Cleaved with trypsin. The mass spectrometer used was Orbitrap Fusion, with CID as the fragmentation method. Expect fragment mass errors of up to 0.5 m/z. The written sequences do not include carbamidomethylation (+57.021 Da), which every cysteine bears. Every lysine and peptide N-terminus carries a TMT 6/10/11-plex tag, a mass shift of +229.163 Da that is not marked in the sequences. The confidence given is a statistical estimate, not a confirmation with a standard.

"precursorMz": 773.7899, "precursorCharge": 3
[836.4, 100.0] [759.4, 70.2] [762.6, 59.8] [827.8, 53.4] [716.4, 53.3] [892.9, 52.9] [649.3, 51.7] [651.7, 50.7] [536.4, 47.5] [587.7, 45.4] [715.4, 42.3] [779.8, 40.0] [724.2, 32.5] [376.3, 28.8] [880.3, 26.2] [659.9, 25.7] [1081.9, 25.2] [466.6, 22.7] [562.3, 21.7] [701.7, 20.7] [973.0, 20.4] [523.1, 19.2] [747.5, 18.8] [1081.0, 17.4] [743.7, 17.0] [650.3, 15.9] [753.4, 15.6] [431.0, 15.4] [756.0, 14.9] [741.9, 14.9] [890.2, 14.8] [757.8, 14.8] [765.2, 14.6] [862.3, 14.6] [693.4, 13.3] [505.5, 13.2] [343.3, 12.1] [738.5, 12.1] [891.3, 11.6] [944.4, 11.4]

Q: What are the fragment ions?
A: y1 +K (376.3); y2 +C (536.4); y3 +I (649.3); y4 +L (762.6); b2 +CK (747.5); b3 2+ +L (431.0); b4 2+ +A (466.6); b5 2+ +L (523.1); b6 2+ +E (587.7); b7 2+ +Q (651.7); b8 2+ +Q (715.4); b9 2+ +Q (779.8); b10 2+ +L (836.4); b11 2+ +I (892.9); b12 2+ +C (973.0); y3 iso1 (650.3)

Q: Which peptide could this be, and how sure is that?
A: CKLALEQQQLICK
Chance of being right: 0.99
Alternative assignments: none close